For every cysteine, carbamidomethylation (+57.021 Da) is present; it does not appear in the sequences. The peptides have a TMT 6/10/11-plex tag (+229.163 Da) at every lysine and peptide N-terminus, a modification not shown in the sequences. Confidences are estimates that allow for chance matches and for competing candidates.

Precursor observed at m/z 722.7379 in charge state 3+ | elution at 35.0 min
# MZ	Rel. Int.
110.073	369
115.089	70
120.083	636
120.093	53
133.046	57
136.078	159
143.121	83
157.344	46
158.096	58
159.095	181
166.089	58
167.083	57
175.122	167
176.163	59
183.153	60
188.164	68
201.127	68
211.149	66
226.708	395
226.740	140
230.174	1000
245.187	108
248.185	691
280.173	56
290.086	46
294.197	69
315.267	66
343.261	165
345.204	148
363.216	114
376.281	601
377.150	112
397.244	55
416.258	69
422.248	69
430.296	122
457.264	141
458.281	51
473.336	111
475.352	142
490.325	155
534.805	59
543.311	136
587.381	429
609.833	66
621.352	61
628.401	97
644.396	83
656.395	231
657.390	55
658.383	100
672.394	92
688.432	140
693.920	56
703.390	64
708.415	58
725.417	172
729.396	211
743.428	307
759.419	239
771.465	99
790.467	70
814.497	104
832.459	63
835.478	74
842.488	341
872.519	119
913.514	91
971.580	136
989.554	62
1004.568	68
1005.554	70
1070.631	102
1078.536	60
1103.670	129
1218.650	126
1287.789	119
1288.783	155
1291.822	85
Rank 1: DPTISVFNDIM[Oxidation]TPNK (0.99)
Mods: oxidation on M11; Molecular formula: C90[13C]8H158N20[15N]2O30S; Error: +21.9 ppm; Explained intensity: 45%; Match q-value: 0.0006
What each peak is: whole tag 230.17, immonium F 120.08, y1 376.28, y3 587.38, b6 842.49, b5 743.43, b4 656.40, b5-H2O 725.42, y2 490.33, b1 345.20, y4 688.43, b3 543.31, b7-H2O 971.58, b9 1218.65, internal-FND 377.15, a6 814.50, y5-CH4SO 771.47, a4 628.40, y5 835.48, y3 2+ 294.20, y10-H2O 2+ 703.39, b7 989.55, b4 M+1 657.39

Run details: Sampled organism(s): Arabidopsis thaliana. Conditions of this sample: material: whole seedlings. Digestion was done with trypsin. How were the spectra acquired? On Q Exactive, using HCD.